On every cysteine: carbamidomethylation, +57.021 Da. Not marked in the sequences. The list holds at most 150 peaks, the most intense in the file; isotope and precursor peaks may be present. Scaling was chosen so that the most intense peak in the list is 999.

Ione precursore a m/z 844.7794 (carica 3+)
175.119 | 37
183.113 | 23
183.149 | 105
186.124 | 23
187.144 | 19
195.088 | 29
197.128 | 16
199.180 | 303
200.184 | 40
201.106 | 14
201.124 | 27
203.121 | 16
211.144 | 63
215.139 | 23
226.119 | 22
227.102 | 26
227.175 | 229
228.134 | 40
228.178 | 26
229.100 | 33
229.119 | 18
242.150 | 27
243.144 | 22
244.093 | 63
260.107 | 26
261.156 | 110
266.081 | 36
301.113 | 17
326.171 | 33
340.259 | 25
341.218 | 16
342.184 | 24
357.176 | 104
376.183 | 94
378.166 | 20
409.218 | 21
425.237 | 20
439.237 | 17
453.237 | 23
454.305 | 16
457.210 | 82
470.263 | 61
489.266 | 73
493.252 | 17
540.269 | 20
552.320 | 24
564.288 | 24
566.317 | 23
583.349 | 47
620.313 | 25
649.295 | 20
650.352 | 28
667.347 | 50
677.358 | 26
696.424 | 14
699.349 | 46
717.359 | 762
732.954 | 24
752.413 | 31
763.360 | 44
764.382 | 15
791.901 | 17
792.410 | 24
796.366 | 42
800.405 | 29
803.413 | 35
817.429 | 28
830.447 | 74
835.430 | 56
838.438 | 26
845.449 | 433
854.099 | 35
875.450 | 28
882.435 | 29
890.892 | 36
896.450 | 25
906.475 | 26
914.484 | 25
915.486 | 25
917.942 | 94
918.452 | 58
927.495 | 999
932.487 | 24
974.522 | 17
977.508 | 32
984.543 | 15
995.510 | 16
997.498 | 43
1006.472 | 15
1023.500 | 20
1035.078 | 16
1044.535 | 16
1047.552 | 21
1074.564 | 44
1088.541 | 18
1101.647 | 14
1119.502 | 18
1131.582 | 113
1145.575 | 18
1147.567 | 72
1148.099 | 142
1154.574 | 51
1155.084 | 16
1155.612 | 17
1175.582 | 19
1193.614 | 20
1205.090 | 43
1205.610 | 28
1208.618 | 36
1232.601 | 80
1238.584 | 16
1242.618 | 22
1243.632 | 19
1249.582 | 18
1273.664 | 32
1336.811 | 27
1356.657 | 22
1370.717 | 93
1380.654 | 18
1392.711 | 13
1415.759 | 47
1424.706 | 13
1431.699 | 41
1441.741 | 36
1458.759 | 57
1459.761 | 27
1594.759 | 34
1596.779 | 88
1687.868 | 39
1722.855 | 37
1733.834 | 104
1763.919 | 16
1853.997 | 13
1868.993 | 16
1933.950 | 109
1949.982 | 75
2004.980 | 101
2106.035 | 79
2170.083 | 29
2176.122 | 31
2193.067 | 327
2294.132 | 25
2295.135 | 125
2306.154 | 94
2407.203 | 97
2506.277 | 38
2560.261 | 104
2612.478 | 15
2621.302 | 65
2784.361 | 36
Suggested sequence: LIINELNKYGDQGFPLPMIDGGK - firm
Mods: none; Molecular formula: C115H182N28O34S; Error: +2.8 ppm; Bond coverage: 19 of 22; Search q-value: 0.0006
Fragment matches: int. PL-28 183.15, y2-18 186.12, a2 199.18, a2+i 200.18, int. PM-28 201.11, int. ID-28 201.12, int. PL 211.14, b2 227.18, int. IN 228.13, b2+i 228.18, int. PM 229.10, int. ID 229.12, y3-18 243.14, int. NE 244.09, y3 261.16, int. GDQ 301.11, b3 340.26, int. IIN 341.22, int. LPM 342.18, int. INE 357.18, y4 376.18, int. PLPM 439.24, b4 454.31, int. PMID 457.21, int. IINE 470.26, y5 489.27, int. PLPMI 552.32, b5-17 566.32, b5 583.35, y6 620.31, int. PLPMID 667.35, b6 696.42, y7-18 699.35, y7 717.36, b14(2+) 803.41, y8 830.45, y9 927.50, y10 1074.56, y11 1131.58, b22(2+) 1193.61, y12-17 1242.62, b11 1273.66, y13-18 1356.66, y14 1431.70, b13-17 1441.74, b13 1458.76, b13+i 1459.76, y15 1594.76, y16 1722.86, y18 1949.98, y20 2193.07, y21 2306.15

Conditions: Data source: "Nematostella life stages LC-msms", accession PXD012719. Sample origin: Nematostella vectensis. The peptides come from proteins digested with trypsin. Data acquired on Q Exactive. The software merged each recognised isotope cluster into one peak at charge 1.